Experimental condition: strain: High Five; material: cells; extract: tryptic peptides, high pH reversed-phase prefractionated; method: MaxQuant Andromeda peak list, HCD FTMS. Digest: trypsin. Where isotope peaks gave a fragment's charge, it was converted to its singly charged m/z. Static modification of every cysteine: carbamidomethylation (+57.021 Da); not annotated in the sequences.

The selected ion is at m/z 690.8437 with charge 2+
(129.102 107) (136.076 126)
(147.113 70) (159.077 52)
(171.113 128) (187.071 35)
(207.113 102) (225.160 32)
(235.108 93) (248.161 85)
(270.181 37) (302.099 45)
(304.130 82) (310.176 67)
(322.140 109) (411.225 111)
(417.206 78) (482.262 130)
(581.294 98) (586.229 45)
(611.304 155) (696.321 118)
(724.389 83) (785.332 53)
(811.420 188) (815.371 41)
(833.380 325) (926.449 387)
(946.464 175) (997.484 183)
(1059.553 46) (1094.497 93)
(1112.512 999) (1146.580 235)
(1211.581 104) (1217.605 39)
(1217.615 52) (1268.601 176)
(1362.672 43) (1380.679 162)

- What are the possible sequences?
  YASLIHDFGETK
Confidence in the match: 99%
Other possibilities: none close

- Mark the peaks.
  147.113 (y1+) | 248.161 (y2+) | 581.294 (y5+) | 696.321 (y6+) | 833.380 (y7+) | 946.464 (y8+) | 1059.553 (y9+) | 1146.580 (y10+) | 1217.615 (y11+) | 235.108 (b2+) | 322.140 (b3+) | 129.102 (y1-H2O+) | 815.371 (y7-H2O+) | 304.130 (b3-H2O+) | 207.113 (a2+) | 1380.679 (parent+) | 136.076 (imm. Y)

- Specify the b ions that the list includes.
  b2 and b3.

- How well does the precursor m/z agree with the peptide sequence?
  The calculated value is m/z 690.8433, and the resulting error is +0.5 ppm.